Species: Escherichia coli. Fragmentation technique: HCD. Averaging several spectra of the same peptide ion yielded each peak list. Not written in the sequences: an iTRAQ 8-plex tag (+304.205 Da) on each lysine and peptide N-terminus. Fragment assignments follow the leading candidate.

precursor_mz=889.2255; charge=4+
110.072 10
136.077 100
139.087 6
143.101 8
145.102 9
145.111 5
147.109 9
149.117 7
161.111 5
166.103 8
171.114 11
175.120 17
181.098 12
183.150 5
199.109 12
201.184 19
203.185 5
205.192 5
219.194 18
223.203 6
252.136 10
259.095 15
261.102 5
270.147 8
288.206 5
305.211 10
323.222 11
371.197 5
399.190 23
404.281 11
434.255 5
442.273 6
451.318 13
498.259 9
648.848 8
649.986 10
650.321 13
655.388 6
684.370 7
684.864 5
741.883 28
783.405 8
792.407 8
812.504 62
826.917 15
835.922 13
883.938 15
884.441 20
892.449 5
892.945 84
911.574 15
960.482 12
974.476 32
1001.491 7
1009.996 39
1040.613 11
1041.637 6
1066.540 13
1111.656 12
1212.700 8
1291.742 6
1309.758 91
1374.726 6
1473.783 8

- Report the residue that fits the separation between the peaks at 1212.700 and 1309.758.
  The difference is 97.058, which corresponds to proline (P), residue mass 97.053.

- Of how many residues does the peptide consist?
  Peptide length = 29 residues.

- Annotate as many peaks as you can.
  136.077 -> immonium Y | 1309.758 -> y12 | 892.945 -> b13²⁺ | 812.504 -> y7 | 1009.996 -> b15²⁺ | 974.476 -> b14²⁺ | 741.883 -> b10²⁺ | 399.190 -> internal PTAE | 884.441 -> b13-NH3²⁺ | 175.120 -> y1 | 911.574 -> y8 | 826.917 -> b12-H2O²⁺ | 883.938 -> b13-H2O²⁺ | 259.095 -> internal EE | 835.922 -> b12²⁺ | 1066.540 -> b16²⁺ | 650.321 -> b14³⁺ 13C | 199.109 -> internal PT | 1111.656 -> y10 | 181.098 -> internal PT-H2O | 171.114 -> internal PT-CO | 1040.613 -> y9 | 305.211 -> whole tag | 252.136 -> internal PTA-H2O | 110.072 -> immonium H | 649.986 -> b14³⁺ | 498.259 -> internal PTAEV | 792.407 -> b11²⁺ | 270.147 -> internal PTA | 783.405 -> b11-H2O²⁺ | 1212.700 -> y11 | 648.848 -> b8²⁺ | 1001.491 -> b15-NH3²⁺ | 684.370 -> b9²⁺ | 1291.742 -> y12-H2O | 655.388 -> y12²⁺ | 442.273 -> b1 | 684.864 -> b9²⁺ 13C

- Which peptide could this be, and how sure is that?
  HTRPLEEEADTSNYALIPTAEVPLTNLVR (99%)